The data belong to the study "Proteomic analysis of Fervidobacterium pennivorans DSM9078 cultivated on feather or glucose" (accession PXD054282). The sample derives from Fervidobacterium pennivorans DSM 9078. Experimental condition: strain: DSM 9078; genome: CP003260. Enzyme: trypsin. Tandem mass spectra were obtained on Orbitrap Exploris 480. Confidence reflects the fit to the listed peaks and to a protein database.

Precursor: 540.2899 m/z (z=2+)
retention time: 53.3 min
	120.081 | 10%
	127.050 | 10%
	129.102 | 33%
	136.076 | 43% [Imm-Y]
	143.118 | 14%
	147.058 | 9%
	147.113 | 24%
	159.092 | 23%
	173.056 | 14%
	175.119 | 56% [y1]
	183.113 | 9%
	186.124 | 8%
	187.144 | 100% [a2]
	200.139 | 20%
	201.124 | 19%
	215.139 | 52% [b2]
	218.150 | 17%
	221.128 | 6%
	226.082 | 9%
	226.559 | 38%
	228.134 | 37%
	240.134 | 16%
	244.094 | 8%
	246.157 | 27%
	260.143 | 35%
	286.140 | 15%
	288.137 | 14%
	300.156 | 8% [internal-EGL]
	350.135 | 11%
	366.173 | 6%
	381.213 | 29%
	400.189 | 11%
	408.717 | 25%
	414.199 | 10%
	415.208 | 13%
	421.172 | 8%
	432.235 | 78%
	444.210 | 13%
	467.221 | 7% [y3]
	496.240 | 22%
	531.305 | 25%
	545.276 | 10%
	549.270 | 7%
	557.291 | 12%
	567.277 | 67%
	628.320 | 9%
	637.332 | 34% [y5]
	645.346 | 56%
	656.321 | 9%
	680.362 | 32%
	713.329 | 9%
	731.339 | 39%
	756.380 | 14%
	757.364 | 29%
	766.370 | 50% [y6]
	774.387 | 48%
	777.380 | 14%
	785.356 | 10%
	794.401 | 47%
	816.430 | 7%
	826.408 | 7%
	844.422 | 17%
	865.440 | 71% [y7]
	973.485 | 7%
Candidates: {"TLVEGLYER": "very high"}
Formula: C48H78N12O16 | Monoisotopic mass: 1078.5659 Da | Intensity explained: 27% | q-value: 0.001 | Taxon: Fervidobacterium pennivorans | Measured neutral mass: 1078.565 Da | Residues whose order the peaks leave open: T1-L2, G5-L6, Y7-E8
Likely co-fragmented peptide: GDINIADYAK (2+, m/z 540.27): 147.11 y1, 173.06 b2, 218.15 y2, 286.14 b3, 381.21 y3, 496.24 y4, 567.28 y5, 680.36 y6, 794.40 y7